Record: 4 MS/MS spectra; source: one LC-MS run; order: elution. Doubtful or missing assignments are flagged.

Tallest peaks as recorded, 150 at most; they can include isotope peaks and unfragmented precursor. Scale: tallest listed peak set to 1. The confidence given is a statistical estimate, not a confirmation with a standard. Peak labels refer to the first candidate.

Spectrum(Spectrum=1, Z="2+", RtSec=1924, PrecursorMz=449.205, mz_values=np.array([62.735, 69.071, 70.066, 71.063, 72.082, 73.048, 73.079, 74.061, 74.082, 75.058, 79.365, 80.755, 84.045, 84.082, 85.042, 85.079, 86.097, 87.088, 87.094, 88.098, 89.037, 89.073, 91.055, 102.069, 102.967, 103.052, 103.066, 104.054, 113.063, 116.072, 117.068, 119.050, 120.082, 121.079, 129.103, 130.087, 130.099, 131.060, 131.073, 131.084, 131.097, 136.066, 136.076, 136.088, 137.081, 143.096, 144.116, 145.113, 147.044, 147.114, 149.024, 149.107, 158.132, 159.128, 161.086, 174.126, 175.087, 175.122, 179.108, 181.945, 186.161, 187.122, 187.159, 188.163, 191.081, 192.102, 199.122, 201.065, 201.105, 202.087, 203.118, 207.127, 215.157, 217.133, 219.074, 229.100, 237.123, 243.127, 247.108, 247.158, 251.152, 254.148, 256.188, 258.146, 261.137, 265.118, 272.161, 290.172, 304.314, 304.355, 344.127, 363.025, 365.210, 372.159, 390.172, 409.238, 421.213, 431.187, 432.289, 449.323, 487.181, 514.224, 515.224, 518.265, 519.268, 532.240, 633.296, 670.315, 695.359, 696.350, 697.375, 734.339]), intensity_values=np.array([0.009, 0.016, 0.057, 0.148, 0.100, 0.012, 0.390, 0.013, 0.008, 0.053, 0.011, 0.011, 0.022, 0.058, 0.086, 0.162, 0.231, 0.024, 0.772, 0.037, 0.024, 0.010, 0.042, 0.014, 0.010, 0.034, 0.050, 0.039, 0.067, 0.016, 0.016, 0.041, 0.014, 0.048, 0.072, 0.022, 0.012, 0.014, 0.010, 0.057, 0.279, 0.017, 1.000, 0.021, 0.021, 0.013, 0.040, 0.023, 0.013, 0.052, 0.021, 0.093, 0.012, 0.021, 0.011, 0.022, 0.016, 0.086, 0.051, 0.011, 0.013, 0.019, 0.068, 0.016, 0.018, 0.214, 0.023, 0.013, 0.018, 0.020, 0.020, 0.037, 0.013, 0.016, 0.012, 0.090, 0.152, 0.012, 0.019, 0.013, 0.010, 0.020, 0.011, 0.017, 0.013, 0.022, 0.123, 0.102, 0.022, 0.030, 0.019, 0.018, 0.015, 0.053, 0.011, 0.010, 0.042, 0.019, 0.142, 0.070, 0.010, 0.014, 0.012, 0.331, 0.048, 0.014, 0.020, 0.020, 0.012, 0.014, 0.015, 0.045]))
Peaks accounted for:
70.066: imm. P
74.061: imm. T
84.082: imm. K-NH3
104.054: imm. M
129.103: y(1)-H2O
130.087: y(1)-NH3
136.076: imm. Y
137.081: imm. Y 13C
147.114: y(1)
237.123: a(2)
247.108: b(2)-H2O
265.118: b(2)
272.161: y(2)-H2O
290.172: y(2)
344.127: DPM internal
372.159: PME[Methyl] internal
421.213: y(3)
518.265: y(4)
519.268: y(4) 13C
633.296: y(5)
734.339: y(6)
Leading candidate: YTDPME[Methyl]K (0.75)

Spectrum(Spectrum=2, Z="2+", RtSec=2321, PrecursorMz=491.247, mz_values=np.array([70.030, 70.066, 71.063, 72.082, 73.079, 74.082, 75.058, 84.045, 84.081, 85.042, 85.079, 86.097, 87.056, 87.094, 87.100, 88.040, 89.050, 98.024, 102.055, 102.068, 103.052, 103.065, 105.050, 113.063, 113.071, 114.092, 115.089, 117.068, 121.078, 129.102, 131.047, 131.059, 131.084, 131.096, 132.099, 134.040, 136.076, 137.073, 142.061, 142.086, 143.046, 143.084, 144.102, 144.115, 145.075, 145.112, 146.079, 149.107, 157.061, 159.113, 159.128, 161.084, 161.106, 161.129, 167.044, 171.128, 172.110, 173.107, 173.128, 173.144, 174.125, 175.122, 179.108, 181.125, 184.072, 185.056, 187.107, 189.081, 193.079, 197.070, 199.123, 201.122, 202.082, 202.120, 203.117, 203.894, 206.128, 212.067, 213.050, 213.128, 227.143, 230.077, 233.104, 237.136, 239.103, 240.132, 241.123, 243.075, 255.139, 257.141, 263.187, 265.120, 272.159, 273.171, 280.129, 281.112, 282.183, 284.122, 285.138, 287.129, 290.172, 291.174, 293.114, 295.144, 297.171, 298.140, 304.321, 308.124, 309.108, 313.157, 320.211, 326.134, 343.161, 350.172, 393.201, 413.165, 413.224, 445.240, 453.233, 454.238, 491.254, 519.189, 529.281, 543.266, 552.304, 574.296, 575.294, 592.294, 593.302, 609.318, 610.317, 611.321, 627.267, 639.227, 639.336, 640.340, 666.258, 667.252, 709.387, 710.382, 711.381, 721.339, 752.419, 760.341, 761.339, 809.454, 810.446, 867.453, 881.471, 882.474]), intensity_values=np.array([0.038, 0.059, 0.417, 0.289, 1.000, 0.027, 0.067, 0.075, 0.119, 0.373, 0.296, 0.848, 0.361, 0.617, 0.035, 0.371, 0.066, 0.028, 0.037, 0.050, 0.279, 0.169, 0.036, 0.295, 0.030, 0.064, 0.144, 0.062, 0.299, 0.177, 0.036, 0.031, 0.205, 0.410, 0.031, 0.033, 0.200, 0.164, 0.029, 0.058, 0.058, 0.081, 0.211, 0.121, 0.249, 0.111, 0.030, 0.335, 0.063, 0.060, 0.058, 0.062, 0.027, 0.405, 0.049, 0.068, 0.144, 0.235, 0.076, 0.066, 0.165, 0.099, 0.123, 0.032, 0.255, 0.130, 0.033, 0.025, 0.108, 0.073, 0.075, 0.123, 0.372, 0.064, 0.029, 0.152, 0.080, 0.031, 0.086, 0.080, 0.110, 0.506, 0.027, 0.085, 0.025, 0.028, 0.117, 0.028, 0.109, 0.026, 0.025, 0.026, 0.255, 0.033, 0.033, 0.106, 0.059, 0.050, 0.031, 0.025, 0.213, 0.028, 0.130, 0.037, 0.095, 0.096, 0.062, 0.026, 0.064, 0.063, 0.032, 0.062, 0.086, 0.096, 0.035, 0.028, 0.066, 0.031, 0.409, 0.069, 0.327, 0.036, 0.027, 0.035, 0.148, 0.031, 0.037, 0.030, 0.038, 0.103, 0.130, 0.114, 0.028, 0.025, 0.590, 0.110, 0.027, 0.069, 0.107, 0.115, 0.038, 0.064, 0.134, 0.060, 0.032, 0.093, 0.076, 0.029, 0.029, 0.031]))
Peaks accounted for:
72.082: imm. V
84.081: imm. K-NH3
86.097: imm. L/I
87.056: a(1)
87.100: imm. L/I 13C
88.040: imm. D
129.102: y(1)-H2O
136.076: imm. Y
202.082: a(2)
212.067: b(2)-H2O
213.050: b(2)-NH3
230.077: b(2)
272.159: y(2)-H2O
290.172: y(2)
291.174: y(2) 13C
326.134: b(3)-NH3
343.161: b(3)
350.172: SVY internal
413.165: b(4)-NH3
453.233: y(3)
454.238: y(3) 13C
552.304: y(4)
639.336: y(5)
640.340: y(5) 13C
752.419: y(6)
867.453: y(7)
Leading candidate: NDISVYE[Methyl]K (0.45); NDISVYEK[Methyl] (0.45)
Same sequence; the site is what is uncertain.

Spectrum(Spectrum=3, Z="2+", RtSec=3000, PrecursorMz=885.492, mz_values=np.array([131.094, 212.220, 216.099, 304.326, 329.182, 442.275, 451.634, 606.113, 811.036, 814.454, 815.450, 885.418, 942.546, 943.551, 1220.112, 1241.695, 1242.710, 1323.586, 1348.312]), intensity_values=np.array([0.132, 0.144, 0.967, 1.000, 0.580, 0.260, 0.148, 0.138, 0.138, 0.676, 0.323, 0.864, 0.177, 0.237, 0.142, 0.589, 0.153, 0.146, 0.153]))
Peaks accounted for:
216.099: b(2)
329.182: b(3)
442.275: y(4)
814.454: y(7)
942.546: y(8)
943.551: y(8) 13C
1241.695: y(11)
Leading candidate: SQLAQGELKPFQPAVR at M+1 (0.90)

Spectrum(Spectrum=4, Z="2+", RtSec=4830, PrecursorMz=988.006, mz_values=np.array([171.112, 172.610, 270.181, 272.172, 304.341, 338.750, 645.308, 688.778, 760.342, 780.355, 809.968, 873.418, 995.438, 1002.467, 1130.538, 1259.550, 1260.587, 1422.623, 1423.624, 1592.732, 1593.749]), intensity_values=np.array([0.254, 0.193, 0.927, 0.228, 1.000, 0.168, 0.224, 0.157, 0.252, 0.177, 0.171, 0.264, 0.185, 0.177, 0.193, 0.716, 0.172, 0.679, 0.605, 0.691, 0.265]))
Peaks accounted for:
171.112: b(2)
270.181: b(3)
272.172: y(2)
645.308: y(5)
760.342: y(6)
873.418: y(7)
1002.467: y(8)
1130.538: y(9)
1259.550: y(10)
1422.623: y(11)
1423.624: y(11) 13C
1592.732: y(13)
Leading candidate: GLVLGLYEQEIDTE[Methyl]EPR (0.45); GLVLGLYEQEIDTEE[Methyl]PR (0.45)
Same sequence; the site is what is uncertain.

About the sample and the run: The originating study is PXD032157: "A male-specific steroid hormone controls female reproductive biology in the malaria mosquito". Organism(s): Anopheles gambiae str. PEST. Sample details: material: female atrium (lower reproductive tract); treatment: mated to unlabelled male; time: 24 hours post-mating; extract: pellet (insoluble fraction). The digest was prepared with trypsin. Which instrument and fragmentation? Q Exactive HF and HCD.